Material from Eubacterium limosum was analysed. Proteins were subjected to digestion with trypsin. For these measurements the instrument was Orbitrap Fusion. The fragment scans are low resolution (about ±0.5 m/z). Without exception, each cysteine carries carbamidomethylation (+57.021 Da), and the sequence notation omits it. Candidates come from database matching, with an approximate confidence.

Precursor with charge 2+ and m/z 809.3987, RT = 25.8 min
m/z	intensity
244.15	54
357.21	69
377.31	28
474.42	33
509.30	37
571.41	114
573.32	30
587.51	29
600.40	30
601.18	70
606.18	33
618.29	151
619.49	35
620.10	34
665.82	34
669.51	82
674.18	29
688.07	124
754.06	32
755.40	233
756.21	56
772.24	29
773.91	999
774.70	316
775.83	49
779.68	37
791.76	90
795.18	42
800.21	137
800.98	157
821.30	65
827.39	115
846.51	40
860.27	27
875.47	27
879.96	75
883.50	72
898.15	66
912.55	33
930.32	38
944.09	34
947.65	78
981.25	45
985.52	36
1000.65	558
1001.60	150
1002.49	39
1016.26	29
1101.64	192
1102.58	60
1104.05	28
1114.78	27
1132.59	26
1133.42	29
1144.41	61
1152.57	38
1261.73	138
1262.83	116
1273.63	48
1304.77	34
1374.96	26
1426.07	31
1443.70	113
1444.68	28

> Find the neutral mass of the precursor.
1616.783 Da, the result of (m/z minus 1.00728) times 2.

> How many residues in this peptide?
15 residues.

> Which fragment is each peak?
474.42 (y4), 587.51 (y5 +I), 846.51 (y8 +GTT), 1000.65 (y10 +PG), 1101.64 (y11 +T), 1261.73 (y12 +C), 688.07 (y13++ +I), 244.15 (b2 +DQ), 357.21 (b3 +I), 618.29 (b5 +CT), 772.24 (b7 +PG), 930.32 (b9 +GT), 1273.63 (b12 +TIE), 1443.70 (b14 +AV), 600.40 (b5-H2O), 601.18 (b5-NH3), 755.40 (b7-NH3), 912.55 (b9-H2O), 800.21 (parent-H2O++), 619.49 (b5 M+1), 756.21 (b7-NH3 M+1), 1001.60 (y10 M+1), 1102.58 (y11 M+1), 1262.83 (y12 M+1), 1444.68 (b14 M+1)

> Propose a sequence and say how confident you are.
DQICTPGGTTIEAVR - 0.99

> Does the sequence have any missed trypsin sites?
Missed cleavages: none.

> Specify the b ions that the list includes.
b2, b3, b5, b7, b9, b12 and b14.

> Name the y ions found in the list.
y4, y5, y8, y10, y11, y12 and y13.

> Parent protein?
Pyrroline-5-carboxylate reductase (proC, A0AAC9QVC7), residues 227 to 241.